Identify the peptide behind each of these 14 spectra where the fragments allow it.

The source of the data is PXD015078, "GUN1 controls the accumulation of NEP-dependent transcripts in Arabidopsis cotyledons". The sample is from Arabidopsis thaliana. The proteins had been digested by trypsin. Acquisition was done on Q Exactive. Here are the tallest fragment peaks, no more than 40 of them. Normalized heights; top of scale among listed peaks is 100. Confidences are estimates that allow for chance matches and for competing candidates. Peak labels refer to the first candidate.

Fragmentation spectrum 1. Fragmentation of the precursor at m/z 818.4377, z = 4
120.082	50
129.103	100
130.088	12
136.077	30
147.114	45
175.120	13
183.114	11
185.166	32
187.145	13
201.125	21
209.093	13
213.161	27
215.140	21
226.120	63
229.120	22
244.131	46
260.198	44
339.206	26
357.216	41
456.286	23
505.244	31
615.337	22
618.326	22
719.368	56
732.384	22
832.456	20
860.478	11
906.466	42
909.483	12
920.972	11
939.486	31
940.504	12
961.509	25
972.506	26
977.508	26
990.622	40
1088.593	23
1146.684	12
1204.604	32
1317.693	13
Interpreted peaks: 129.10 y1-H2O, 130.09 y1-NH3, 147.11 y1, 183.11 SL-H2O internal, 185.17 LV-CO internal, 201.13 SL internal, 213.16 LV internal, 226.12 b2-H2O, 229.12 DL internal, 244.13 b2, 260.20 y2, 339.21 b3-H2O, 357.22 b3, 456.29 b4, 719.37 b13-NH3^2, 732.38 y6, 860.48 y7, 920.97 b17^2, 961.51 y8, 977.51 b18^2, 1204.60 b11, 1317.69 b12
Proposed sequence: DKLVVSTSC(pam)SLLHTAVDLINETKLDDEIK [outside chance, 35%]
Observed mass: 3269.722 Da

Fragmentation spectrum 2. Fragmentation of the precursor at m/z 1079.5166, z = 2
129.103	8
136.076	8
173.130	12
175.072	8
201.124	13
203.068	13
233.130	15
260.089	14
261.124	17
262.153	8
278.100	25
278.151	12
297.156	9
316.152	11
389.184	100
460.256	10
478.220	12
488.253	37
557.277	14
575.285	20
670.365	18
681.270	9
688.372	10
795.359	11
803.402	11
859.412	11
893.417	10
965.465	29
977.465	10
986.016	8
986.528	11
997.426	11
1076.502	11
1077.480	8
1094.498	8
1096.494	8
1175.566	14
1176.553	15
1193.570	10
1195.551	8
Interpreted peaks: 977.47 y9
Proposed sequence: FGFTLDEELKEAASSEEVR selected as M+1 [uncertain, 60%]; M(ox)SSKPEQMQNPPPMISSPR [outside chance, 5%]
Observed mass: 2157.019 Da (M+1 peak)

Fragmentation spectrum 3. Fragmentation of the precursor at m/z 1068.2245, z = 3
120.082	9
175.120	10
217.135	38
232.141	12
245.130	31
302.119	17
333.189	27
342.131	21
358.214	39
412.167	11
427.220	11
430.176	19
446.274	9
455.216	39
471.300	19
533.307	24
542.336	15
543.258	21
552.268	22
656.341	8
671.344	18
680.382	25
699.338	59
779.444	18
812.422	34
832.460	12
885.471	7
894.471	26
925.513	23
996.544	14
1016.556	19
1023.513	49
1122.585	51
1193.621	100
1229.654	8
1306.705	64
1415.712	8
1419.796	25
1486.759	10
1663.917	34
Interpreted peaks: 175.12 y1, 302.12 b2, 412.17 b3-H2O, 430.18 b3, 543.26 b4, 656.34 b5, 1016.56 y9, 1229.65 y11, 1415.71 y13, 1486.76 y14
Proposed sequence: (fo)-LC(cam)QLIDEYTQILVVAADNVGSTQLQNIR [outside chance, 20%]; (fo)-IC(cam)QLIDEYTQILVVAADNVGSTQLQNIR [outside chance, 20%]
Observed mass: 3201.652 Da

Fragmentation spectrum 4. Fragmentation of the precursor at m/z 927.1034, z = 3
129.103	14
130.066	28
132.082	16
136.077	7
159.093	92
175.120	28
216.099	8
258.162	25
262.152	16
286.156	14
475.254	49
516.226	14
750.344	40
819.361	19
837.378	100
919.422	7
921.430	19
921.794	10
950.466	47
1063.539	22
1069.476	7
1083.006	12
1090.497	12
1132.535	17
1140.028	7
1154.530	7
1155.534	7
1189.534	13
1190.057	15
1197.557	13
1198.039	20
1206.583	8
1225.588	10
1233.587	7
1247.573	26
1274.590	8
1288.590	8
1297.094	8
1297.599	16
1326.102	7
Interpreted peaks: 136.08 Imm-Y, 159.09 Imm-W, 175.12 y1, 262.15 y2, 750.34 b7, 819.36 b8-H2O, 837.38 b8, 1063.54 y9, 1140.03 y20^2, 1197.56 y21^2
Proposed sequence: GNNVDHLSMYLDVADAANLPYGWSR selected as M+1 [outside chance, 20%]; GNNVDHLSMYLDVADAAN(deam)LPYGWSR [outside chance, 10%]
Observed mass: 2778.288 Da (M+1 peak)

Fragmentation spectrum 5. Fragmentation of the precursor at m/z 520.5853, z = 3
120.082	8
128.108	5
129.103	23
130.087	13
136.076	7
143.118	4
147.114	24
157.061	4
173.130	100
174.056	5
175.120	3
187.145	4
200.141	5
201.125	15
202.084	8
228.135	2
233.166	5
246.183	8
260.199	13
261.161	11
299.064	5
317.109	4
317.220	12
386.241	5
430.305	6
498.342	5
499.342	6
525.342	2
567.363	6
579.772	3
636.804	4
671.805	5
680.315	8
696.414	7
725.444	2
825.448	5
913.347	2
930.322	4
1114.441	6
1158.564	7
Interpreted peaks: 129.10 y1-H2O, 130.09 y1-NH3, 147.11 y1, 173.13 a2, 201.13 b2, 202.08 SN internal, 246.18 y2, 317.11 SND internal, 317.22 y3, 430.31 y4, 567.36 y5, 579.77 y9^2, 636.80 y10^2, 671.81 y11-NH3^2, 680.32 y11^2, 696.41 y6, 825.45 y7, 1158.56 y9
Proposed sequence: SLSNDW(diox)EEHLAVK [probable, 85%]
Modified residues: dioxidation on W6
Formula: C67H102N18O25
Calculated monoisotopic mass: 1558.7264 Da
Observed mass: 1558.734 Da

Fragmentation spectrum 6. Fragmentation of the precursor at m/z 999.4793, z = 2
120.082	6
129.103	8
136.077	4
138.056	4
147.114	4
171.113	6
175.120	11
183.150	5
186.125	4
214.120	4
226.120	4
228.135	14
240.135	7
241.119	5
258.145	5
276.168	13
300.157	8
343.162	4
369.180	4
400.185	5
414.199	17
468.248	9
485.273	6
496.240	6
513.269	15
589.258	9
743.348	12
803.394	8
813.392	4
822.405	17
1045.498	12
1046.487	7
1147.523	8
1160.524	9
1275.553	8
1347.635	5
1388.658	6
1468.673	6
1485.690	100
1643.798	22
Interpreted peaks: 175.12 y1, 186.13 NV-CO internal, 214.12 NV internal, 228.14 LN internal, 276.17 y2, 300.16 b3, 343.16 DLN internal, 414.20 b4, 485.27 a5, 496.24 b5-NH3, 513.27 b5, 589.26 y5, 743.35 y13^2, 803.39 y7, 1045.50 y9, 1160.52 y10, 1275.55 y11, 1468.67 y13-NH3, 1485.69 y13
Proposed sequence: ADLNVPLDDNQTITDD(-h2o)TR [outside chance, 35%]; ADLNVPLDDNQTITD(-h2o)DTR [outside chance, 30%]; ADLNVPLDDNQTIT(-h2o)DDTR [outside chance, 20%]
Organism: Arabidopsis thaliana
Observed mass: 1996.944 Da

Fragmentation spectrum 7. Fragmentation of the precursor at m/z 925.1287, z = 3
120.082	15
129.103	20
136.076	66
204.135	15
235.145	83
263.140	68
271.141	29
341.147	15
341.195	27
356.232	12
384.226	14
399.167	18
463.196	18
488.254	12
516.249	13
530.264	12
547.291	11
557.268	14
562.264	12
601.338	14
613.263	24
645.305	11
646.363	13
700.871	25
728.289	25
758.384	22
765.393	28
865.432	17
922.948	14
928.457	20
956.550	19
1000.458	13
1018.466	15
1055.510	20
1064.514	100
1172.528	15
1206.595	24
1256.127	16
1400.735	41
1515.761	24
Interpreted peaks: 120.08 Imm-F, 129.10 y1-H2O, 136.08 Imm-Y, 204.14 y2, 235.15 a2, 263.14 b2, 271.14 VGN internal, 341.20 y3, 384.23 VGNL internal, 399.17 PWD internal, 516.25 b5-NH3, 557.27 y5, 613.26 PWDVD internal, 646.36 b6, 700.87 y12^2, 728.29 PWDVDN(deam) internal, 758.38 y13^2, 865.43 y15^2, 922.95 y16^2, 928.46 y8-NH3, 1055.51 y18-H2O^2, 1064.51 y18^2, 1206.60 y21^2, 1256.13 y22^2, 1400.74 y12, 1515.76 y13
Proposed sequence: VYVGNLPWDVDN(deam)GRLEQLFSEHGK [probable, 90%]
Modified residues: deamidation on N12
Formula: C125H185N33O39
Calculated monoisotopic mass: 2772.3507 Da
Observed mass: 2772.364 Da

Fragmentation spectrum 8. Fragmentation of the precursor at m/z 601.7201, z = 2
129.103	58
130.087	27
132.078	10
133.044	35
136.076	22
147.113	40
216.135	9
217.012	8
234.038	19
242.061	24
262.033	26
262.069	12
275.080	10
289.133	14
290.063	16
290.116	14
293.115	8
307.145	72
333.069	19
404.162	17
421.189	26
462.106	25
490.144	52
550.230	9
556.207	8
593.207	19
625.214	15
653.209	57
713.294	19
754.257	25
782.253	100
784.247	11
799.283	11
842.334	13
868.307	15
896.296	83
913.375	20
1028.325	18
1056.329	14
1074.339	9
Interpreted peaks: 129.10 y1-H2O, 130.09 y1-NH3, 133.04 Imm-C(cam), 136.08 Imm-Y, 147.11 y1, 275.08 NC(cam) internal, 289.13 y2-H2O, 290.06 b2-H2O, 290.12 y2-NH3, 293.12 YE internal, 307.15 y2, 404.16 y3-NH3, 421.19 y3, 490.14 b4, 550.23 y4, 593.21 p-NH3^2, 625.21 a5, 653.21 b5, 713.29 y5, 754.26 a6, 782.25 b6, 896.30 b7, 1056.33 b8
Proposed sequence: M(ox)C(cam)AE(-h2o)YENC(cam)K [uncertain, 55%]
Observed mass: 1201.426 Da

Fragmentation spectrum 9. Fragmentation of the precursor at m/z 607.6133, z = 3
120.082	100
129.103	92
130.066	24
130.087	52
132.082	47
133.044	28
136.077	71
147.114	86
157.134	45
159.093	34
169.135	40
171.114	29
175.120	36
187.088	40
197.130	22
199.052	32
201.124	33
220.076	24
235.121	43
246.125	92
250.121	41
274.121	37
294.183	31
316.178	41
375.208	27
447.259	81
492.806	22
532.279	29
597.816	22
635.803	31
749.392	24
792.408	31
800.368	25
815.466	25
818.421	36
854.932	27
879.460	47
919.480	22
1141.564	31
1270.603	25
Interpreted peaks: 120.08 Imm-F, 129.10 y1-H2O, 130.09 y1-NH3, 136.08 Imm-Y, 147.11 y1, 159.09 Imm-W, 197.13 y3^2, 246.13 a2, 274.12 b2, 294.18 y2, 635.80 y10^2, 1270.60 y10
Proposed sequence: SWNYTW(diox)DGKEEVFK [outside chance, 35%]
Observed mass: 1819.818 Da

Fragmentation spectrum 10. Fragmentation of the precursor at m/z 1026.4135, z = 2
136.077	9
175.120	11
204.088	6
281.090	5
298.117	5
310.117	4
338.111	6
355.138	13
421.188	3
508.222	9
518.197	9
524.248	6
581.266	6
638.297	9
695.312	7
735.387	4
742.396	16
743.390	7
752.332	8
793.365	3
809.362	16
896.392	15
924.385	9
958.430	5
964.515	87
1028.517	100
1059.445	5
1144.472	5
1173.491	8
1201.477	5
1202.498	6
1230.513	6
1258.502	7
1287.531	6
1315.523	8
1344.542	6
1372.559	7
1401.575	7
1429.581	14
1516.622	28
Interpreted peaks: 136.08 Imm-Y, 175.12 y1, 298.12 b5-H2O, 355.14 b6-H2O, 518.20 b7-H2O, 524.25 y4, 581.27 y5, 638.30 y6, 695.31 y7, 752.33 y8, 809.36 y9, 924.39 y10, 1144.47 y12, 1201.48 y13, 1258.50 y14, 1315.52 y15, 1372.56 y16, 1429.58 y17, 1516.62 y18
Proposed sequence: SGGGGGYSGGGGGGYS(fo)GGGGGGYER [uncertain, 50%]; SGGGGGYS(fo)GGGGGGYSGGGGGGYER [outside chance, 5%]
Observed mass: 2050.812 Da

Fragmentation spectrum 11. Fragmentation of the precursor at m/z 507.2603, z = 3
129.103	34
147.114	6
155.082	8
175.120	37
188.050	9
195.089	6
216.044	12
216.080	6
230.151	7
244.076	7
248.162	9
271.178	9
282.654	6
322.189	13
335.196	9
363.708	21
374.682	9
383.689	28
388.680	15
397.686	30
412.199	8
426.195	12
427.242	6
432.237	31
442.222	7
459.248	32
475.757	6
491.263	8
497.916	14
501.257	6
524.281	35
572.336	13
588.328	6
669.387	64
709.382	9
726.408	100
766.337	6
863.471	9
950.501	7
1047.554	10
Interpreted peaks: 155.08 GP internal, 175.12 y1, 195.09 HG internal, 244.08 b2-H2O, 322.19 y2, 335.20 y5^2, 363.71 y6^2, 388.68 b7-H2O^2, 397.69 b7^2, 426.20 b8^2, 432.24 y7^2, 442.22 y3-NH3, 459.25 y3, 475.76 y8^2, 501.26 p-H2O^3, 524.28 y9^2, 572.34 y4, 588.33 y10^2, 669.39 y5, 709.38 y6-NH3, 726.41 y6, 863.47 y7, 950.50 y8, 1047.55 y9
Proposed sequence: M(ox)NT(-h2o)KPSHGPIHFR [favoured, 75%]
Observed mass: 1518.759 Da

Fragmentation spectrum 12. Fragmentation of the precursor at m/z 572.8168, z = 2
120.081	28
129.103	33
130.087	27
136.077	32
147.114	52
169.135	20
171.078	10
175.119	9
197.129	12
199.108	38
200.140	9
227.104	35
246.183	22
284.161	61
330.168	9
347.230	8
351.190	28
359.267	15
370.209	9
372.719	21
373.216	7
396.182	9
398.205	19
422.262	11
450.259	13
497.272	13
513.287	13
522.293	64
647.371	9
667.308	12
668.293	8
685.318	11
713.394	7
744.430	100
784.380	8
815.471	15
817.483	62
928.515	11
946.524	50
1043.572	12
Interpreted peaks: 129.10 y1-H2O, 130.09 y1-NH3, 147.11 y1, 330.17 b3, 347.23 y3, 372.72 y8^2, 398.21 PGSGV internal, 497.27 PGSGVV internal, 513.29 y11-H2O^2, 522.29 y11^2, 647.37 y7, 744.43 y8, 815.47 y9, 1043.57 y11
Proposed sequence: TS(fo)LAPGSGVVTK [uncertain, 60%]; (fo)-TSLAPGSGVVTK [outside chance, 10%]
Observed mass: 1143.619 Da

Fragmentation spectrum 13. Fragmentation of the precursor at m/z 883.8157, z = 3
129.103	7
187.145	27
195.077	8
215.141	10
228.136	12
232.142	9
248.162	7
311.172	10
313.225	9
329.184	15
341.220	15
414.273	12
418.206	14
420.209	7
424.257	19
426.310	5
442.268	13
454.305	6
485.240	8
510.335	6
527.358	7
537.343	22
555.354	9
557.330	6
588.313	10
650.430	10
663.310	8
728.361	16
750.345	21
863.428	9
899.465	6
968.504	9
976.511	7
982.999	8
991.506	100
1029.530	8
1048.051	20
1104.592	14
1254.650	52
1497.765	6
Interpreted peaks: 187.15 a2, 215.14 b2, 228.14 LGG internal, 232.14 y2, 311.17 b4-H2O, 329.18 b4, 341.22 LGGI internal, 414.27 a5, 418.21 y4, 424.26 b5-H2O, 442.27 b5, 485.24 PSTAQ internal, 527.36 a6, 537.34 b6-H2O, 555.35 b6, 588.31 y6, 650.43 b7-H2O, 899.47 y18^2, 983.00 y20-NH3^2, 991.51 y20^2, 1029.53 y11, 1048.05 y21^2, 1104.59 y22^2, 1254.65 y13, 1497.77 y15
Proposed sequence: TLGGILLPSTAQS(fo)KPQGGEVVAVGEGR [outside chance, 35%]
Observed mass: 2648.425 Da

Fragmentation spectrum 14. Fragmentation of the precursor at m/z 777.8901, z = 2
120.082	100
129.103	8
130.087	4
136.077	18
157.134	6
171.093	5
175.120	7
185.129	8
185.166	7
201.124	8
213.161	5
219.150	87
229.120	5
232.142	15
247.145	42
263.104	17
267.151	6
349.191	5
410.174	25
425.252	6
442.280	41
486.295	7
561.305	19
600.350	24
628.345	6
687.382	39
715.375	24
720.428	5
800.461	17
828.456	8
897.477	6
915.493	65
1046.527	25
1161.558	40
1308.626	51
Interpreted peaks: 120.08 Imm-F, 175.12 y1, 201.12 LS internal, 219.15 a2, 229.12 S(fo)L internal, 232.14 y2, 247.15 b2, 263.10 FD internal, 410.17 FFD internal, 425.25 y4-NH3, 442.28 y4, 600.35 y6, 687.38 y7, 800.46 y8, 897.48 y9-H2O, 915.49 y9, 1046.53 y10, 1161.56 y11, 1308.63 y12
Proposed sequence: VFFDMS(fo)LSGTPIGR [probable, 85%]; VFFDMSLS(fo)GTPIGR [outside chance, 5%]
Modified residues: formylation on S6
Formula: C70H107N17O21S
Calculated monoisotopic mass: 1553.7548 Da
Organism: Arabidopsis thaliana
Observed mass: 1553.766 Da